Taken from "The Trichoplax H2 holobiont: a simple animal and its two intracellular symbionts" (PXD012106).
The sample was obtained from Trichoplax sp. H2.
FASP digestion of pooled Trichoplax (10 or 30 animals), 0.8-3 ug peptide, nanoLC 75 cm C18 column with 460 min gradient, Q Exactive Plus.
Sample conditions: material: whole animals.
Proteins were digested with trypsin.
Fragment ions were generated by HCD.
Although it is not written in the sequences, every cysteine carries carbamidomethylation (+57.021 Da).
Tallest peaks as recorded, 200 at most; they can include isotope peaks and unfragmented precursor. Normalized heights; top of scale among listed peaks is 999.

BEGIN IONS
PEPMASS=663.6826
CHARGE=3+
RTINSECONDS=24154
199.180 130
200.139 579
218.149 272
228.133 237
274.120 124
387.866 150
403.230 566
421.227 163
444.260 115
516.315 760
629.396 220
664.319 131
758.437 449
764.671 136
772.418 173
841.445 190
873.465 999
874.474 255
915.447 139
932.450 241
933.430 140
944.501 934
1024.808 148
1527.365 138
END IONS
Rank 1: NLKSISECLADELINAAK, 0.99
Calculated monoisotopic mass: 1988.0248 Da; Mass error: +0.6 ppm; Share of listed intensity explained: 79%; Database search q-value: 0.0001; Measured neutral mass: 1988.026 Da
Peak annotations:
200.139	a2+
218.149	y2+
228.133	b2+
274.120	int(CL)
403.230	y4+
516.315	y5+
629.396	y6+
758.437	y7+
772.418	b7+
873.465	y8+
874.474	y8+ isotope
932.450	b8+
944.501	y9+